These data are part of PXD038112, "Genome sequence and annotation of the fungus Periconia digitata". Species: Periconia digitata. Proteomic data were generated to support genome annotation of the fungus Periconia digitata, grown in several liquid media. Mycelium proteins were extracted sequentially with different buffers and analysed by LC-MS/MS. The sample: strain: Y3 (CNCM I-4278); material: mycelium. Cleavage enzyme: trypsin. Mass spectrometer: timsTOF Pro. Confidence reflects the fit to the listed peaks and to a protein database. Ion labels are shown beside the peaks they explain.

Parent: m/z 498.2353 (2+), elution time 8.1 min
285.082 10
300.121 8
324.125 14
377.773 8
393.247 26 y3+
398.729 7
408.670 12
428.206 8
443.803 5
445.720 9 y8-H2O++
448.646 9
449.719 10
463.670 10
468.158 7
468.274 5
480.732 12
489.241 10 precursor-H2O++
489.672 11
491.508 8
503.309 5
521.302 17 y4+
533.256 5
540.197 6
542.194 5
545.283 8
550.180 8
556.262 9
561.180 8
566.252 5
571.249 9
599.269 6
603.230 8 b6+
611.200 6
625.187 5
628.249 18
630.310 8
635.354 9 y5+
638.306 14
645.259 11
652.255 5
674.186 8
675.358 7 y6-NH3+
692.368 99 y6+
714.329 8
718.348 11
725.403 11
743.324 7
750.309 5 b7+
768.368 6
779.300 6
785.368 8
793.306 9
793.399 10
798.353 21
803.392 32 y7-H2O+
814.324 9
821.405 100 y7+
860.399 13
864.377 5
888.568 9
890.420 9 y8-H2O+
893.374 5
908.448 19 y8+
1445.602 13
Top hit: SSEGNQFVK
Assignment confidence: 99%
Lower-ranked matches: n/a
Mods: none
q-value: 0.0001
Protein: eRF1/Pelota-like N-terminal domain-containing protein (PDIGIT_LOCUS6373, A0A9W4XLW6)
Residues: 397-405
Organism: Periconia digitata
Measured neutral mass: 994.456 Da
Order not shown by the fragments: V8-K9